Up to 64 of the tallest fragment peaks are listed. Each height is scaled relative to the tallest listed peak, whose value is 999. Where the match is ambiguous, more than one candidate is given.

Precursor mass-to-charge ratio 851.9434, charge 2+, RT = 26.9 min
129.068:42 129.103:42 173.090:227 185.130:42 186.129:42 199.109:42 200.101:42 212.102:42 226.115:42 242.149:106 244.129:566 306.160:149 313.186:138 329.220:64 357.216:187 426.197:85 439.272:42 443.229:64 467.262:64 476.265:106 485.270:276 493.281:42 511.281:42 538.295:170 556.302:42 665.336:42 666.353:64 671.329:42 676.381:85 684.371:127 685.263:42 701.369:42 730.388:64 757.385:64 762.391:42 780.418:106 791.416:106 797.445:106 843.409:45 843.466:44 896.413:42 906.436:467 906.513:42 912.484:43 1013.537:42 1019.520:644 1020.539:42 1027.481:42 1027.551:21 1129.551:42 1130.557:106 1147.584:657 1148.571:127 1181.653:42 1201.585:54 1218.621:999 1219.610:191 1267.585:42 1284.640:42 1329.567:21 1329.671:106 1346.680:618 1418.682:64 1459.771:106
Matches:
- TAAIQAQIDDTVGIMR, 99%
Modifications: none | Intensity explained: 82% | Bond coverage: 12 of 15 | Observed mass: 1701.872 Da
Fragment assignments:
ion	m/z
b2	173.090
AI internal	185.130
QA internal	200.101
b3-H2O	226.115
IQ internal	242.149
b3	244.129
y2	306.160
AIQ internal	313.186
a4	329.220
b4	357.216
b5-H2O	467.262
y4	476.265
b5	485.270
b6-H2O	538.295
b6	556.302
y12-NH3++	665.336
b7-H2O	666.353
y6	676.381
b7	684.371
y13++	730.388
y14-NH3++	757.385
b8-NH3	780.418
y7	791.416
b8	797.445
y8	906.436
b9	912.484
y9	1019.520
y10-H2O	1129.551
y10-NH3	1130.557
y10	1147.584
y11-NH3	1201.585
y11	1218.621
b13	1284.640
y12-NH3	1329.671
y12	1346.680
y13	1459.771

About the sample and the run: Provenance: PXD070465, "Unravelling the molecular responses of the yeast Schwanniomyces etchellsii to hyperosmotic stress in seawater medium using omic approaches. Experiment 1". Sample details: organism: Schwanniomyces etchellsii; strain: CECT 11406; material: yeast cells. Peptides were generated by digestion with trypsin. The mass spectrometer was TripleTOF 6600+.